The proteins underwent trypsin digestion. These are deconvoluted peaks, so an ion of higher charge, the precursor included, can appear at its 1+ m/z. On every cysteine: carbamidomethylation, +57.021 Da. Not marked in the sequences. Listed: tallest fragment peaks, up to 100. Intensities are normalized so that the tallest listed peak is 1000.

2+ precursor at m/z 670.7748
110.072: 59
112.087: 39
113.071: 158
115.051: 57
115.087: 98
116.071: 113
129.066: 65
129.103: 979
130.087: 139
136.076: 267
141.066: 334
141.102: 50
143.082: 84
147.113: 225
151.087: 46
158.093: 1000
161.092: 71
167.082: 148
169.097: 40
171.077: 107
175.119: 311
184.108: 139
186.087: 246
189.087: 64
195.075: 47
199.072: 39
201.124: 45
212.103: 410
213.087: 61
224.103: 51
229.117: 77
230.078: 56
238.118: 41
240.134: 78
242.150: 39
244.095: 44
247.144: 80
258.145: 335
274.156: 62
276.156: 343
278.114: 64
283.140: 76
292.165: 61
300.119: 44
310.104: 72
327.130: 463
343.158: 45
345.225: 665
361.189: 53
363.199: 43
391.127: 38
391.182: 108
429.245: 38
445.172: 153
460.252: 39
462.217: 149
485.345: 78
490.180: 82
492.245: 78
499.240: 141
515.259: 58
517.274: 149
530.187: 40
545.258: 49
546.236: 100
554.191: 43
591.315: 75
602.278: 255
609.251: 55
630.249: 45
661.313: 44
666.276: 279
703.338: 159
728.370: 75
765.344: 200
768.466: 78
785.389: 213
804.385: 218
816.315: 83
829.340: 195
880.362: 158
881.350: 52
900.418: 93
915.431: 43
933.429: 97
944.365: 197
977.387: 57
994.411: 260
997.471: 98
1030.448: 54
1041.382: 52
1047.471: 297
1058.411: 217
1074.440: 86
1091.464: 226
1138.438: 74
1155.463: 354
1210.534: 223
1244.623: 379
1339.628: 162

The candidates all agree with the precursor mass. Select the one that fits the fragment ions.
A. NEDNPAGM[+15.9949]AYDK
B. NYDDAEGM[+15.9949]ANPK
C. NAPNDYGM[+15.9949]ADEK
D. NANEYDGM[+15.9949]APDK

Candidate C, NAPNDYGM[+15.9949]ADEK.

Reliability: 99%
Identified fragments: 129.10 [y_1-H2O+], 130.09 [y_1-NH3+], 136.08 [immonium Y], 147.11 [y_1+], 158.09 [a_2+], 186.09 [b_2+], 258.15 [y_2-H2O+], 276.16 [y_2+], 283.14 [b_3+], 327.13 [internal PND], 391.13 [internal GM[+15.9949]AD], 391.18 [y_3+], 462.22 [y_4+], 545.26 [y_5-CH4SO+], 602.28 [y_6-CH4SO+], 609.25 [y_5+], 666.28 [y_6+], 765.34 [y_7-CH4SO+], 829.34 [y_7+], 880.36 [y_8-CH4SO+], 944.37 [y_8+], 994.41 [y_9-CH4SO+], 1041.38 [y_9-NH3+], 1058.41 [y_9+], 1091.46 [y_10-CH4SO+], 1138.44 [y_10-NH3+], 1155.46 [y_10+]